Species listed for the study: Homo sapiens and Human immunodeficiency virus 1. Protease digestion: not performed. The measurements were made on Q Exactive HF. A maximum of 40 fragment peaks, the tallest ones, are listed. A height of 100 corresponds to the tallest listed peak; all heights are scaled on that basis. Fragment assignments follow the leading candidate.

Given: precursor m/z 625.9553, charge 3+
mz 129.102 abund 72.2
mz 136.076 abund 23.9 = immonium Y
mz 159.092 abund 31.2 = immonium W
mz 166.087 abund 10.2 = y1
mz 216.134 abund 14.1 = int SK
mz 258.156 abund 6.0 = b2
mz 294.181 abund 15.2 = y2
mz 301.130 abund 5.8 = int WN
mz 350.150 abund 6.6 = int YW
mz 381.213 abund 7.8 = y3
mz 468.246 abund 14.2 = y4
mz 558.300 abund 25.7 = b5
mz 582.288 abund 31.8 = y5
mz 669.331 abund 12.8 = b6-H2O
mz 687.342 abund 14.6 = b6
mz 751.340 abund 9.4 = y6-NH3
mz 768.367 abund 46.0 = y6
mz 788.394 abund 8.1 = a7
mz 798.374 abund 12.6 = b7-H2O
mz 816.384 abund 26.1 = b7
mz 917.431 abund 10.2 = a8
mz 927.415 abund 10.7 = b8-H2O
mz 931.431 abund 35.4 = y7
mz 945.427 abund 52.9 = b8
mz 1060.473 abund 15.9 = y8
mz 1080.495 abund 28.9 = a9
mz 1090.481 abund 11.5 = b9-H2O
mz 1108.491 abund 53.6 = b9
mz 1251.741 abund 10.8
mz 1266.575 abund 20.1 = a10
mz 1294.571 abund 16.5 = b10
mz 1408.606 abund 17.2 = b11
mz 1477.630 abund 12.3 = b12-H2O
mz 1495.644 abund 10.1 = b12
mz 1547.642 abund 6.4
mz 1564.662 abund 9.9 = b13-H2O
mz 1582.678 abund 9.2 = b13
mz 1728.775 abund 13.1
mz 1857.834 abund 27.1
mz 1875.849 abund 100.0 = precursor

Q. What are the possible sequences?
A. RTKGDEEEYWNSSKF
Estimated probability: 99%

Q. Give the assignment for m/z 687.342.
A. m/z 687.342 represents b6, namely the first 6 residues (RTKGDE), charge 1+.

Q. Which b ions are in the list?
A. b2, b5, b6, b7, b8, b9, b10, b11, b12 and b13.